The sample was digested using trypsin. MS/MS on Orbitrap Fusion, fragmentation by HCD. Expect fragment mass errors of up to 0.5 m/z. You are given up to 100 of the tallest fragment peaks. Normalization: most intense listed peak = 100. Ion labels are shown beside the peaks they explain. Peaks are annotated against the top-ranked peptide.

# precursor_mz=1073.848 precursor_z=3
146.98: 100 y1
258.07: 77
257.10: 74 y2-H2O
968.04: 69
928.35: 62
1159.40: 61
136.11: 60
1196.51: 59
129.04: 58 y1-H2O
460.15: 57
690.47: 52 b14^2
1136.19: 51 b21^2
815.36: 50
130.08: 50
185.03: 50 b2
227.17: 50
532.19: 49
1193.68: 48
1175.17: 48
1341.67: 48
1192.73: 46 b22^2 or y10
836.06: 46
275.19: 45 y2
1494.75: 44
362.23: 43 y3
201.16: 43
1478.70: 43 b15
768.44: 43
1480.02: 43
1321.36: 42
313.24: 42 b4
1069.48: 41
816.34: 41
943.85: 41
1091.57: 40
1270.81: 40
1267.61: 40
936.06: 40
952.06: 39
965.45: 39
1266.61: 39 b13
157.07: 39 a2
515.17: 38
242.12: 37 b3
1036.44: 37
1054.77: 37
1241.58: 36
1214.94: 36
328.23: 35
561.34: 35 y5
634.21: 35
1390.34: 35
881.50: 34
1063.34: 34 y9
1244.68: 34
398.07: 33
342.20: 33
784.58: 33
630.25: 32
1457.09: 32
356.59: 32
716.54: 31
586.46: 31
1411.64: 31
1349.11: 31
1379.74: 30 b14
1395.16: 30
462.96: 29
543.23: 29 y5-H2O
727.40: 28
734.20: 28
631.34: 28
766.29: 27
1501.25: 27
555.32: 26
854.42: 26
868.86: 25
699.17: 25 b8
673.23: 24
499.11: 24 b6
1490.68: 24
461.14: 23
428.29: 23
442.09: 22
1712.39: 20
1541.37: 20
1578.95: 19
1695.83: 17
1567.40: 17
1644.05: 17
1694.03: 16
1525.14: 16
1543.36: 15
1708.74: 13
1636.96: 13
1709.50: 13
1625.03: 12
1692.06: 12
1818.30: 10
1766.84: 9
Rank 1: AIGAGELSPRDQALVTDM[Oxidation]WENLFQQASQQ
Confidence: 0.98
Intensity explained: 25%
Bond coverage: 14 of 28
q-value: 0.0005
Neutral mass: 3218.522 Da
Order taken from the database: A1-I2, G5-E6, L7-S8, P9-A13, T16-E20, L22-Q24, Q25-A26